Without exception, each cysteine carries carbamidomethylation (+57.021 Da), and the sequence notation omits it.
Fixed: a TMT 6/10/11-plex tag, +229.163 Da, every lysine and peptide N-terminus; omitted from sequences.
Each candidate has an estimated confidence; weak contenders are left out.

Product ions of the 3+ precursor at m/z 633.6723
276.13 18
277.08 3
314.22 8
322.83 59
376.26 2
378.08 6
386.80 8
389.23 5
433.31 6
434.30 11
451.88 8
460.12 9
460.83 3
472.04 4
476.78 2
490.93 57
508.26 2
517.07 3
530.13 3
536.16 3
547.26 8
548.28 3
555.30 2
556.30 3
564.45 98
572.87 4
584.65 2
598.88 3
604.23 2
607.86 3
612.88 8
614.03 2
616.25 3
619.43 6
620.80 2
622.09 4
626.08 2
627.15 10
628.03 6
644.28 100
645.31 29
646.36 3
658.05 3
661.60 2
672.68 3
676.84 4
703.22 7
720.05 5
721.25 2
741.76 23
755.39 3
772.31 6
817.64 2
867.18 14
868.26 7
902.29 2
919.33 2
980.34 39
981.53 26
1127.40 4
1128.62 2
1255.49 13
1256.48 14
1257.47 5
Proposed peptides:
* ACCVFIFQPNGK | 99%
Modifications: only the fixed ones
Chemical formula: C80[13C]8H137N19[15N]2O21S2
Precursor error: +0.1 ppm
Share of listed intensity explained: 73%
Bond coverage: 6 of 11
Order not shown by the fragments: A1-F5, N10-G11
Annotated peaks:
ion	m/z
y4^2	322.83
y1	376.26
y5^2	386.80
b5^2	434.30
y6^2	460.12
b6^2	490.93
y3	547.26
y3+i	548.28
b7^2	564.45
y4-NH3	627.15
y4-NH3+i	628.03
y4	644.28
y4+i	645.31
b9^2	676.84
y5-NH3	755.39
y5	772.31
b5	867.18
b5+i	868.26
y6	919.33
b6	980.34
b6+i	981.53
b7	1127.40
b8	1255.49

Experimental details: Sample species: Mus musculus. Proteolytic enzyme: trypsin. Precursor fragmentation: CID. MS2 resolution: low (0.5 m/z tolerance).